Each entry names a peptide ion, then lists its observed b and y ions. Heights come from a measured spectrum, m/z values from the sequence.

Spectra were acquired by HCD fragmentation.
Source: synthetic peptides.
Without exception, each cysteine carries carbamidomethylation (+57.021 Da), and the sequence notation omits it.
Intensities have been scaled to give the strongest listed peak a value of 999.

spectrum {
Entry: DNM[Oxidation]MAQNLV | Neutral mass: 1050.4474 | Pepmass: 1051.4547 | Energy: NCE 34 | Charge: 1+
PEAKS
	230.077; I=196 = b2
	231.170; I=26 = y2
	345.213; I=14 = y3
	377.113; I=999 = b3
	508.153; I=176 = b4
	579.190; I=187 = b5
	707.249; I=44 = b6
	821.292; I=28 = b7
	934.376; I=50 = b8
}

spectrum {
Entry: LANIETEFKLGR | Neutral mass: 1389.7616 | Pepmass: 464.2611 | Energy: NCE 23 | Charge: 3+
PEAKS
	175.119; I=1 = y1
	185.128; I=186 = b2
	232.140; I=12 = y2
	299.171; I=50 = b3
	310.698; I=21 = y5^2
	345.224; I=20 = y3
	375.219; I=5 = y6^2
	412.255; I=9 = b4
	425.743; I=39 = y7^2
	473.319; I=10 = y4
	490.264; I=154 = y8^2
	541.298; I=2 = b5
	546.806; I=157 = y9^2
	603.828; I=999 = y10^2
	620.388; I=18 = y5
	639.346; I=502 = y11^2
	749.430; I=12 = y6
	771.388; I=3 = b7
	850.478; I=30 = y7
	979.521; I=42 = y8
	1092.605; I=2 = y9
}

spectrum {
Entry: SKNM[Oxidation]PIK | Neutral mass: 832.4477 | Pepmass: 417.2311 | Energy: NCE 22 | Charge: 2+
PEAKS
	147.113; I=369 = y1
	216.134; I=384 = b2
	330.177; I=223 = b3
	357.250; I=258 = y3
	373.715; I=127 = y6^2
	477.213; I=120 = b4
	504.285; I=34 = y4
	618.328; I=999 = y5
	687.349; I=310 = b6
}

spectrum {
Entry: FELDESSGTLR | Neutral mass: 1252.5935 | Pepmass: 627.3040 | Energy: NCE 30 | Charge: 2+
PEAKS
	175.119; I=176 = y1
	277.118; I=935 = b2
	390.202; I=72 = b3
	446.272; I=103 = y4
	489.249; I=57 = y9^2
	505.229; I=36 = b4
	533.304; I=175 = y5
	620.336; I=400 = y6
	749.379; I=320 = y7
	864.406; I=667 = y8
	977.490; I=999 = y9
	1106.532; I=100 = y10
}

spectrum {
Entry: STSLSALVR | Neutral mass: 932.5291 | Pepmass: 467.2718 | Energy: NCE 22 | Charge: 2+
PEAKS
	175.119; I=62 = y1
	189.087; I=640 = b2
	273.174; I=10 = y5^2
	274.187; I=71 = y2
	276.119; I=105 = b3
	329.716; I=17 = y6^2
	373.232; I=86 = y7^2
	387.271; I=114 = y3
	389.203; I=60 = b4
	423.756; I=59 = y8^2
	476.235; I=35 = b5
	545.341; I=885 = y5
	547.272; I=11 = b6
	658.425; I=248 = y6
	660.356; I=8 = b7
	745.457; I=999 = y7
	759.425; I=4 = b8
	846.504; I=7 = y8
}

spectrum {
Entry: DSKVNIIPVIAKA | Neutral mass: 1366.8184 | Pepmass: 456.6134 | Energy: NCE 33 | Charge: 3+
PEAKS
	203.066; I=19 = b2
	218.150; I=292 = y2
	272.640; I=21 = b5^2
	289.187; I=330 = y3
	299.700; I=451 = y6^2
	329.182; I=26 = b6^2
	331.161; I=48 = b3
	402.271; I=319 = y4
	430.230; I=116 = b4
	501.340; I=100 = y5
	544.273; I=533 = b5
	598.392; I=961 = y6
	657.357; I=999 = b6
	770.441; I=43 = b7
}

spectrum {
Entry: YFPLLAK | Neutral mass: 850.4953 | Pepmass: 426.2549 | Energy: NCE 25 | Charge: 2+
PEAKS
	147.113; I=10 = y1
	218.150; I=28 = y2
	271.189; I=201 = y5^2
	311.139; I=181 = b2
	331.234; I=56 = y3
	344.723; I=18 = y6^2
	408.192; I=2 = b3
	444.318; I=26 = y4
	521.276; I=1 = b4
	541.371; I=999 = y5
	634.360; I=1 = b5
	688.439; I=54 = y6
	705.397; I=1 = b6
}

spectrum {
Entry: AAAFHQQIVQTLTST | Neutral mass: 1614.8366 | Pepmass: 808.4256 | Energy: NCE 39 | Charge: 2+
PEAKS
	120.066; I=125 = y1
	143.081; I=211 = b2
	207.098; I=200 = y2
	214.119; I=141 = b3
	308.145; I=40 = y3
	361.187; I=27 = b4
	377.685; I=139 = b7^2
	434.227; I=103 = b8^2
	483.761; I=22 = b9^2
	498.246; I=423 = b5
	598.315; I=79 = b11^2
	626.305; I=516 = b6
	754.363; I=999 = b7
	867.447; I=777 = b8
	966.516; I=365 = b9
	1094.574; I=83 = b10
	1195.622; I=18 = b11
}

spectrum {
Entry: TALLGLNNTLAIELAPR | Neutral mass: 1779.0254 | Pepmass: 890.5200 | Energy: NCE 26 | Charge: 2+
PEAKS
	173.092; I=199 = b2
	175.119; I=23 = y1
	272.172; I=506 = y2
	286.176; I=841 = b3
	343.209; I=476 = y3
	399.260; I=239 = b4
	456.282; I=434 = b5
	456.293; I=434 = y4
	569.366; I=239 = b6
	585.336; I=598 = y5
	662.883; I=21 = y12^2
	683.409; I=77 = b7
	691.394; I=49 = y13^2
	698.420; I=309 = y6
	747.936; I=455 = y14^2
	769.457; I=503 = y7
	797.452; I=79 = b8
	804.478; I=361 = y15^2
	839.996; I=8 = y16^2
	882.541; I=422 = y8
	898.499; I=90 = b9
	983.588; I=288 = y9
	1011.583; I=67 = b10
	1082.620; I=102 = b11
	1097.631; I=361 = y10
	1195.704; I=113 = b12
	1211.674; I=810 = y11
	1324.747; I=334 = b13
	1324.758; I=334 = y12
	1381.780; I=999 = y13
	1437.831; I=54 = b14
	1494.864; I=141 = y14
	1508.868; I=51 = b15
}

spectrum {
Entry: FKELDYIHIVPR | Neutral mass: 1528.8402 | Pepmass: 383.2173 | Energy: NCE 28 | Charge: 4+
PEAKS
	136.589; I=6 = y2^2
	175.119; I=99 = y1
	186.124; I=5 = y3^2
	203.110; I=14 = b3^2
	242.666; I=10 = y4^2
	259.652; I=7 = b4^2
	272.172; I=415 = y2
	276.171; I=120 = b2
	299.848; I=19 = y7^3
	311.195; I=999 = y5^2
	317.166; I=62 = b5^2
	338.191; I=4 = y8^3
	349.515; I=18 = b8^3
	367.737; I=310 = y6^2
	371.240; I=403 = y3
	387.210; I=44 = b9^3
	405.213; I=186 = b3
	449.269; I=332 = y7^2
	461.598; I=316 = y11^3
	484.324; I=670 = y4
	506.782; I=406 = y8^2
	518.297; I=44 = b4
	523.769; I=77 = b8^2
	563.324; I=85 = y9^2
	580.311; I=7 = b9^2
	621.383; I=424 = y5
	627.846; I=84 = y10^2
	633.324; I=65 = b5
	734.467; I=48 = y6
	796.388; I=18 = b6
	897.531; I=5 = y7
	909.472; I=47 = b7
	1012.557; I=12 = y8
	1046.531; I=7 = b8
}

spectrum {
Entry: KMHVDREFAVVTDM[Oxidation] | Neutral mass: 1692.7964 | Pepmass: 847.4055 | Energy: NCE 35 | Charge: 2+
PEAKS
	166.053; I=999 = y1
	260.143; I=64 = b2
	281.080; I=536 = y2
	382.128; I=197 = y3
	397.202; I=75 = b3
	448.724; I=27 = b7^2
	481.196; I=21 = y4
	496.270; I=42 = b4
	522.258; I=109 = b8^2
	557.777; I=355 = b9^2
	607.311; I=161 = b10^2
	611.297; I=54 = b5
	656.845; I=29 = b11^2
	767.398; I=50 = b6
}

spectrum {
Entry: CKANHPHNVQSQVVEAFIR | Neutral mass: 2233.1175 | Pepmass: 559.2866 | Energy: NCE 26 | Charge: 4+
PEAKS
	175.119; I=65 = y1
	218.139; I=7 = y3^2
	288.203; I=52 = y2
	318.179; I=7 = y5^2
	353.503; I=6 = b9^3
	367.713; I=117 = y6^2
	396.189; I=158 = b10^3
	417.248; I=19 = y7^2
	425.200; I=177 = b11^3
	435.271; I=166 = y3
	467.886; I=207 = b12^3
	480.217; I=35 = b8^2
	481.277; I=6 = y8^2
	500.909; I=148 = b13^3
	506.309; I=414 = y4
	529.751; I=137 = b9^2
	533.932; I=30 = b14^3
	576.946; I=22 = b15^3
	593.780; I=347 = b10^2
	611.272; I=41 = b5
	635.351; I=999 = y5
	637.296; I=158 = b11^2
	701.326; I=957 = b12^2
	734.420; I=792 = y6
	750.860; I=728 = b13^2
	800.394; I=84 = b14^2
	833.488; I=273 = y7
	864.915; I=28 = b15^2
	900.434; I=10 = b16^2
	961.547; I=8 = y8
	1048.579; I=19 = y9
	1058.495; I=16 = b9
}